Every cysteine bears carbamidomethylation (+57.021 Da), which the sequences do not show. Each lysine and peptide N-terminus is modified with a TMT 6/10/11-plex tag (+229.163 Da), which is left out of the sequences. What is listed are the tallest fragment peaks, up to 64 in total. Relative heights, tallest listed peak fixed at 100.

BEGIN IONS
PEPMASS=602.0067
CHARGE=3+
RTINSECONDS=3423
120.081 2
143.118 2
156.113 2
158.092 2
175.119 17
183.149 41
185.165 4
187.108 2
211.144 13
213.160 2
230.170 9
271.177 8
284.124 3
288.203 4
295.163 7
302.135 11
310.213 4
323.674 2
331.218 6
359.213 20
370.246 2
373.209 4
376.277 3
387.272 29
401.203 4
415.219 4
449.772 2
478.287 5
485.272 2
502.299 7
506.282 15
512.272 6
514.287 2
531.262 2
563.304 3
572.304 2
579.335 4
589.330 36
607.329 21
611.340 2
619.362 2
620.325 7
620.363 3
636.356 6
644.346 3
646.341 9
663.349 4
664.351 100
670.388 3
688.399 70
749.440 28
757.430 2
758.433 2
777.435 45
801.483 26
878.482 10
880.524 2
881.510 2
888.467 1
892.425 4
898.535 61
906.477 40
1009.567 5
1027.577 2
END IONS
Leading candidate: EFTGLEPIVSDVIR
Probability correct: 99%
Theoretical neutral mass: 1802.9981 Da
Mass error: +0.1 ppm
Intensity explained: 93%
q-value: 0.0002
Species: Rattus norvegicus
Precursor neutral mass: 1802.998 Da
Order taken from the database: none
Assigned peaks: y1 (175.119), y2 (288.203), y3 (387.272), y4 (502.299), y5 (589.330), y6 (688.399), y7 (801.483), y8 (898.535), y8(2+) (449.772), y9 (1027.577), b1 (359.213), b2 (506.282), b3 (607.329), b4 (664.351), b5 (777.435), b6 (906.477), y1-NH3 (158.092), y2-NH3 (271.177), y3-NH3 (370.246), y4-NH3 (485.272), y5-NH3 (572.304), y6-H2O (670.388), y8-H2O (880.524), y8-NH3 (881.510), y9-H2O (1009.567), b4-H2O (646.341), b6-H2O (888.467), a1 (331.218), a2 (478.287), a3 (579.335), a4 (636.356), a5 (749.440), a6 (878.482), int PI-CO (183.149), int IV-CO (185.165), int VS (187.108), int PI (211.144), int IV (213.160), int VSD-H2O (284.124), int VSD (302.135), int PIV (310.213), int TGLE (401.203), int IVSD (415.219), int PIVSD (512.272), int PIVSDV (611.340), immonium F (120.081), intact tag (230.170)

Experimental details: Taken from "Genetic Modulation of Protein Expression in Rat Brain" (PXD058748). This one is from Rattus norvegicus. The sample: material: whole brain. Digestion enzyme: trypsin. Spectra from Orbitrap Fusion, fragmentation method HCD.